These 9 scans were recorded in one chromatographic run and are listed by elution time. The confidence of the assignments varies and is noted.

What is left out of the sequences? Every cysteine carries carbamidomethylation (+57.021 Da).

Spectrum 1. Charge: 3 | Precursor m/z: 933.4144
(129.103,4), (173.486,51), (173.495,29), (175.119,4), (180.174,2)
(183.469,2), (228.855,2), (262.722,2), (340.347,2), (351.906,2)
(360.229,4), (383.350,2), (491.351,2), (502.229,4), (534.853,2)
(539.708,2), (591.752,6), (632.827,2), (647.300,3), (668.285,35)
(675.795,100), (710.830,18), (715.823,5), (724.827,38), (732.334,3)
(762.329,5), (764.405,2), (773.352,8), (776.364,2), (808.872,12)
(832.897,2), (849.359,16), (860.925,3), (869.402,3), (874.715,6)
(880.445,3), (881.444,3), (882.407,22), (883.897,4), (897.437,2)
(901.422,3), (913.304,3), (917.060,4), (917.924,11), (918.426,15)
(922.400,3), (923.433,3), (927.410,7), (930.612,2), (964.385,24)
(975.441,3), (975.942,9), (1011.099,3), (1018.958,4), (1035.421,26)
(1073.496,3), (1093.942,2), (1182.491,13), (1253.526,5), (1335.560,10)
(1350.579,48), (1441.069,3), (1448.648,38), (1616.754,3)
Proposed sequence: KLELEEDSEM[Oxidation]DLPAFADSDDDLER, probability 0.90
Chemical formula: C116H180N28O50S | Cleavages seen: 11 of 23 | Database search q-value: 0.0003 | Protein: Ribosome biogenesis protein BMS1 homolog (BMS1, Q14692) | Measured neutral mass: 2797.221 Da | Stretches of unproven order: K1-E9, M10-D11, D20-E23
Identified fragments:
675.795,y(12)(2+)
1350.579,y(12)
724.827,b(12)(2+)
1448.648,b(12)
668.285,b(11)(2+)
1035.421,y(9)
964.385,y(8)
882.407,b(15)(2+)
849.359,y(7)
918.426,b(16)(2+) 13C
1182.491,y(10)
808.872,b(14)(2+)
917.924,b(16)(2+)
1335.560,b(11)
773.352,b(13)(2+)
927.410,p-H2O(3+)
591.752,y(10)(2+)
762.329,y(6)
1253.526,y(11)
715.823,b(12)-H2O(2+)
1018.958,b(18)(2+)
175.119,y(1)
502.229,int PAFAD
647.300,y(5)
975.441,b(17)(2+)
1073.496,b(9)
732.334,y(13)(2+)

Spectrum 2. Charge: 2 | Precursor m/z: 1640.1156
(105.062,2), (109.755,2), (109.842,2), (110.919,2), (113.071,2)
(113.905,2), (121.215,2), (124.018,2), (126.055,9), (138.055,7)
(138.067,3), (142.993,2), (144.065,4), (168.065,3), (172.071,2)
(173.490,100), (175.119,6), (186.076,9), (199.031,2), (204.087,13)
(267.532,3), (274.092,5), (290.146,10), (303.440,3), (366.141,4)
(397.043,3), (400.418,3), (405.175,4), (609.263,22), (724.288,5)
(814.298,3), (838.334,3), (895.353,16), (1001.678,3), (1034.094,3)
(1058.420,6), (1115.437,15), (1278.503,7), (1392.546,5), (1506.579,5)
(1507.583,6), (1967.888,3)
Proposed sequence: GGDGYDGGYGGFDDYGGYNNYGYGNDGFDDR, probability 0.90
Chemical formula: C142H175N37O55 | Cleavages seen: 12 of 30 | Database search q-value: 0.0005 | Protein: Heterogeneous nuclear ribonucleoprotein H3 (HNRNPH3, P31942) | Measured neutral mass: 3278.217 Da | Stretches of unproven order: G1-Y18, G27-F28
Identified fragments:
609.263,y(5)
895.353,y(8)
1115.437,y(10)
290.146,y(2)
1278.503,y(11)
175.119,y(1)
1058.420,y(9)
1507.583,y(13) 13C
1392.546,y(12)
1506.579,y(13)
724.288,y(6)
405.175,y(3)
838.334,y(7)

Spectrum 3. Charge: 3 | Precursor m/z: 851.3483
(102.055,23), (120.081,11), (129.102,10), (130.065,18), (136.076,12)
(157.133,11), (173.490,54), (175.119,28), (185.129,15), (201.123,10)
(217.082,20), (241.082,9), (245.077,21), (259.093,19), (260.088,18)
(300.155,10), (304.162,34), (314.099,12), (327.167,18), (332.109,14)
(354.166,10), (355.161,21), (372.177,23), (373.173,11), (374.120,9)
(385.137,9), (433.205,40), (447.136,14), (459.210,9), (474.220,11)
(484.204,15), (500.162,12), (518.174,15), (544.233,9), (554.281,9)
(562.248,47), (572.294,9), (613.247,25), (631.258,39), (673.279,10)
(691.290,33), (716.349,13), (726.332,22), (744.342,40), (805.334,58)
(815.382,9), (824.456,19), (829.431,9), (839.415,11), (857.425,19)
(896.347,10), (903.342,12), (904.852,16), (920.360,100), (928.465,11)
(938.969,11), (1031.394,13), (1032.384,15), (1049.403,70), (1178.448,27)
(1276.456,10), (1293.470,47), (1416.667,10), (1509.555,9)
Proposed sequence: GDSIEEILADSEDEEDNEEEER, probability 0.99
Chemical formula: C100H154N26O52 | Cleavages seen: 17 of 21 | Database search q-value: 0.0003 | Protein: RRP12-like protein (RRP12, Q5JTH9) | Measured neutral mass: 2551.023 Da | Stretches of unproven order: G1-S3, S11-E12
Identified fragments:
920.360,y(7)
1049.403,y(8)
805.334,y(6)
562.248,y(4)
1293.470,y(10)
433.205,y(3)
744.342,b(7)
631.258,b(6)
304.162,y(2)
691.290,y(5)
175.119,y(1)
1178.448,y(9)
613.247,b(6)-H2O
102.055,E immonium
372.177,int IEE
726.332,b(7)-H2O
355.161,b(4)-H2O
245.077,int ED
217.082,int SE
857.425,b(8)
259.093,int EE
260.088,b(3)
904.852,y(15)(2+)
484.204,b(5)-H2O
185.129,int LA
1032.384,y(8)-NH3
332.109,int DSE
447.136,int DSED
1031.394,y(8)-H2O
716.349,a(7)
903.342,y(7)-NH3
314.099,int DSE-H2O
928.465,b(9)
157.133,int LA-CO
373.173,b(4)
839.415,b(8)-H2O
896.347,y(15)-NH3(2+)
354.166,int IEE-H2O
300.155,int LAD
673.279,y(5)-H2O
1276.456,y(10)-NH3
201.123,int SI
544.233,y(4)-H2O
374.120,int EDE
829.431,a(8)
1509.555,y(12)
459.210,int SIEE
241.082,int EE-H2O

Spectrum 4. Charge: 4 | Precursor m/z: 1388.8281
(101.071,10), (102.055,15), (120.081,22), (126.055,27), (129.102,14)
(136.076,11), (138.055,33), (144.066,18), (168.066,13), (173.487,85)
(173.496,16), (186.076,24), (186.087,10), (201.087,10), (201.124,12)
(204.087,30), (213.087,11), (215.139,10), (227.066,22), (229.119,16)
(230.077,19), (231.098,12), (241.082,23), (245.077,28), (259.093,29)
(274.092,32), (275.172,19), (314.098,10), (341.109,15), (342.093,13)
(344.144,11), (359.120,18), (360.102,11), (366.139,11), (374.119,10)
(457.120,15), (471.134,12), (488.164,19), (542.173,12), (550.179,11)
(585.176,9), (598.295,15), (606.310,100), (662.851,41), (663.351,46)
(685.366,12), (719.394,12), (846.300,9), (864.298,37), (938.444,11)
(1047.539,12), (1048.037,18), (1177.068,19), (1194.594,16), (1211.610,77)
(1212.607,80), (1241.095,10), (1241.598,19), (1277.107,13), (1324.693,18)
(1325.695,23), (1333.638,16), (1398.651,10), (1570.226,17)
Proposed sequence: no confident match
Measured neutral mass: 5551.283 Da

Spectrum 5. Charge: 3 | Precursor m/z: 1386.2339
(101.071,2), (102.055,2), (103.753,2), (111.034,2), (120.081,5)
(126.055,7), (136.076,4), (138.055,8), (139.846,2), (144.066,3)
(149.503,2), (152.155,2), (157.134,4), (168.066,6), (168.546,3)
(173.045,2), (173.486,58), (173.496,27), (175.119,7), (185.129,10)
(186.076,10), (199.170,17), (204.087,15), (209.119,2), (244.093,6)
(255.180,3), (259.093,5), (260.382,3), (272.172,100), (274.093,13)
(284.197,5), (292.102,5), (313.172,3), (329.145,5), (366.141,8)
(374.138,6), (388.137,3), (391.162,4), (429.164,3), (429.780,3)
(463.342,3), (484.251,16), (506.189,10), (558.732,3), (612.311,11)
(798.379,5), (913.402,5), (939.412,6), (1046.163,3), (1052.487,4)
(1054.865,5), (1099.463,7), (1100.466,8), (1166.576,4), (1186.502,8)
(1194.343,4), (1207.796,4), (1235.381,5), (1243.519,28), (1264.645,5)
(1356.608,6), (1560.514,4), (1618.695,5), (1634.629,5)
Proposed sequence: ALVPEM[Oxidation]EDEDEEDDSEDAINEFDFLGSGEDGEGAPDPR, probability 0.90
Chemical formula: C171H250N42O77S | Cleavages seen: 13 of 37 | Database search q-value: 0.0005 | Protein: Striatin-4 (STRN4, Q9NRL3) | Measured neutral mass: 4155.680 Da | Stretches of unproven order: A1-L2, P4-F22, D23-F24, G28-E29, G31-E32, G33-A34, P35-D36
Identified fragments:
272.172,y(2)
1243.519,y(13)
484.251,y(4)
612.311,y(6)
506.189,int NEFD
185.129,b(2)
1186.502,y(12)
1100.466,y(11) 13C
175.119,y(1)
1099.463,y(11)
1356.608,y(14)
244.093,int NE
374.138,int PEM[Oxidation]
913.402,y(9)
1618.695,y(16)
259.093,int EE
798.379,y(8)
120.081,F immonium
284.197,b(3)
157.134,a(2)
391.162,int NEF
102.055,E immonium

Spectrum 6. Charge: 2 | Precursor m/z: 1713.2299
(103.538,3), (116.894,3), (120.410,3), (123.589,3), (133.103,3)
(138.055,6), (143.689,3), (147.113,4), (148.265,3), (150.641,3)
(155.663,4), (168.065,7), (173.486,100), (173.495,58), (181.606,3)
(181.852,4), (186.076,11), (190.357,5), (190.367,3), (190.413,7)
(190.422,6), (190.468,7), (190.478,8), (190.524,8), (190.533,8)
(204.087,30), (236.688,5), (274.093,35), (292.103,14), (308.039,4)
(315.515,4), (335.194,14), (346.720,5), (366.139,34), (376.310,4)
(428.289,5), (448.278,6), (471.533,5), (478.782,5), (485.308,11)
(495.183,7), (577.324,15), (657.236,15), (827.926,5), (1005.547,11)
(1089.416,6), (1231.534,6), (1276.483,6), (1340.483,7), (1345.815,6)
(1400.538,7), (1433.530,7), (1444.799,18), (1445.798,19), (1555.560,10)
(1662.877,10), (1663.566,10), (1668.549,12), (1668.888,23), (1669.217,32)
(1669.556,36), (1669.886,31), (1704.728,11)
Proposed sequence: EAEGTEEGGEEEDDEEMDPQTIDSLIELSTK, probability 0.60
Measured neutral mass: 3424.445 Da
Identified fragments:
1445.798,y(13) 13C
1444.799,y(13)
577.324,y(5)
335.194,y(3)
1005.547,y(9)
1704.728,p-NH3(2+)
448.278,y(4)
147.113,y(1)

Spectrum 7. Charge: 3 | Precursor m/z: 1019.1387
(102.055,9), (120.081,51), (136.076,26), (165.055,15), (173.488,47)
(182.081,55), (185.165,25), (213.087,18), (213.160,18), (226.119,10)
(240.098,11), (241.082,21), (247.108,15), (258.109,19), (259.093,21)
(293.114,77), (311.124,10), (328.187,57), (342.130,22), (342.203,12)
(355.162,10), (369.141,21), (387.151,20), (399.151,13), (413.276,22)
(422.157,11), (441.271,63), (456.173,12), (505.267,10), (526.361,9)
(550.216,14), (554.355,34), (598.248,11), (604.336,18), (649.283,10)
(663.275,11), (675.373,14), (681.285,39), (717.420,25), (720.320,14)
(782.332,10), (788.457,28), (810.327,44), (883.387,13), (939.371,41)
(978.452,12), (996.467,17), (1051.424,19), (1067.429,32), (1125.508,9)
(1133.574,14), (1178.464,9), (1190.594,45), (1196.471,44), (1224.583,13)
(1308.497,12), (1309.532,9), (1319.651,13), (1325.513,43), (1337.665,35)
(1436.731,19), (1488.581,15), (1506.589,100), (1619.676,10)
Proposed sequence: IVDILYATDEGFVIPDEGGPQEEQEEY, probability 0.99
Chemical formula: C136H199N29O51 | Cleavages seen: 14 of 26 | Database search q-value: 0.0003 | Protein: Microtubule-associated protein RP/EB family member 1 (MAPRE1, Q15691) | Measured neutral mass: 3054.394 Da | Stretches of unproven order: I1-V2, T8-E10, P15-G19, P20-E25
Identified fragments:
1506.589,y(13)
293.114,y(2)-H2O
441.271,b(4)
328.187,b(3)
182.081,y(1)
120.081,F immonium
1190.594,b(11)
1337.665,b(12)
554.355,b(5)
788.457,b(7)
136.076,Y immonium
717.420,b(6)
185.165,a(2)
342.130,int PDE
413.276,a(4)
241.082,int EE-H2O
369.141,int QEE-H2O
259.093,int EE
387.151,int QEE
258.109,int QE
1051.424,y(8)
1436.731,b(13)
213.160,b(2)
213.087,int PD
1488.581,y(13)-H2O
1133.574,b(10)
550.216,y(4)-H2O
399.151,int PDEG
1319.651,b(12)-H2O
456.173,int PDEGG
342.203,int DIL
240.098,int QE-H2O
422.157,y(3)-H2O
1619.676,y(14)
311.124,y(2)
505.267,int DILY
355.162,int PQE
226.119,int PQ
102.055,E immonium
526.361,a(5)

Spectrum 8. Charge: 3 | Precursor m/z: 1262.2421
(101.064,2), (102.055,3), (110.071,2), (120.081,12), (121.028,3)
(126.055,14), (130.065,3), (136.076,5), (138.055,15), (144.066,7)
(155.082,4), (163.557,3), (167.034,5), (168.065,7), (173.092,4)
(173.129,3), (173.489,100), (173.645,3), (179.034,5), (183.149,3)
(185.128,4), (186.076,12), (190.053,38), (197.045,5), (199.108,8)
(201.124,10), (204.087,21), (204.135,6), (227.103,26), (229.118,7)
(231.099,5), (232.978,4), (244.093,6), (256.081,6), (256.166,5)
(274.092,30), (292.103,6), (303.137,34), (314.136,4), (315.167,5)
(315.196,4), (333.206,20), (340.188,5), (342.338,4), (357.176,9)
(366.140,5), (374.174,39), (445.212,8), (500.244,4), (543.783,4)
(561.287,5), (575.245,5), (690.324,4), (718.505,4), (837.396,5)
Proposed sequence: [Acetyl]-M[Oxidation]IAAPEIPTDFNLLQESETHFSSDTDFEDIEGK, probability 0.90
Chemical formula: C165H246N38O62S | Cleavages seen: 8 of 32 | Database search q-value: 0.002 | Protein: Cohesin subunit SA-2 (STAG2, Q8N3U4) | Measured neutral mass: 3783.704 Da | Stretches of unproven order: P5-D26, D29-E31, G32-K33
Identified fragments:
374.174,b(3)
190.053,b(1)
303.137,b(2)
120.081,F immonium
445.212,b(4)
204.135,y(2)
340.188,int PEI
256.166,int IAA
837.396,y(7)
315.167,y(3)-H2O
561.287,y(5)
575.245,int PTDFN
314.136,int PTD
690.324,y(6)
102.055,E immonium
110.071,H immonium

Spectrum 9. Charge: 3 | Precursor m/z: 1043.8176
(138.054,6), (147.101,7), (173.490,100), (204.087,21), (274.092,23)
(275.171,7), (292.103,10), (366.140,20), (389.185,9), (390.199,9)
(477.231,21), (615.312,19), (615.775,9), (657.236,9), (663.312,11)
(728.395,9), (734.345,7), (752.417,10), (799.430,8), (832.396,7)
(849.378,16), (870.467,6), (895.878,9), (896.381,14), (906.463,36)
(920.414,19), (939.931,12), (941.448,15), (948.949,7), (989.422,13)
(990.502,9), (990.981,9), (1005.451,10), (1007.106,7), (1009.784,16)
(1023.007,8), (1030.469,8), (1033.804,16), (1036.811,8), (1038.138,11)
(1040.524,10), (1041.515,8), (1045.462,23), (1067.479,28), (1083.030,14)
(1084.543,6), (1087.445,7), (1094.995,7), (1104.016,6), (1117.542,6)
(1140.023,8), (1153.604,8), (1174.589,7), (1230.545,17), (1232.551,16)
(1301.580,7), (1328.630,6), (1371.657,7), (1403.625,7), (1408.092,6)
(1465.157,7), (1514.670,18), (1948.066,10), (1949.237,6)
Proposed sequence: GELENADLVVLWTDGDTAYFADAWSDQK, probability 0.99
Chemical formula: C140H201N33O49 | Cleavages seen: 14 of 27 | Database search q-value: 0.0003 | Protein: Dopamine beta-hydroxylase (DBH, P09172) | Measured neutral mass: 3128.431 Da | Stretches of unproven order: G1-V9, T13-T17, Q27-K28
Identified fragments:
1067.479,y(9)
1045.462,y(18)(2+)
477.231,y(4)
920.414,y(8)
1230.545,y(10)
849.378,y(7)
896.381,y(16)(2+) 13C
1038.138,p-NH3(3+)
663.312,y(5)
1040.524,b(10)
390.199,y(3)
615.775,y(10)(2+)
895.878,y(16)(2+)
1153.604,b(11)
734.345,y(6)
1301.580,y(11)
1094.995,y(19)(2+)
275.171,y(2)

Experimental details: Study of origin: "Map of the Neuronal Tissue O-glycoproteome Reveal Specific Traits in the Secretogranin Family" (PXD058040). Source organism: Homo sapiens. Sample conditions: strain: SH-SY5Y; material: conditioned culture medium (secretome); genotype: wild type; medium: serum-free RPMI. Proteins were cut into peptides with trypsin. Instrument: Orbitrap Fusion, HCD.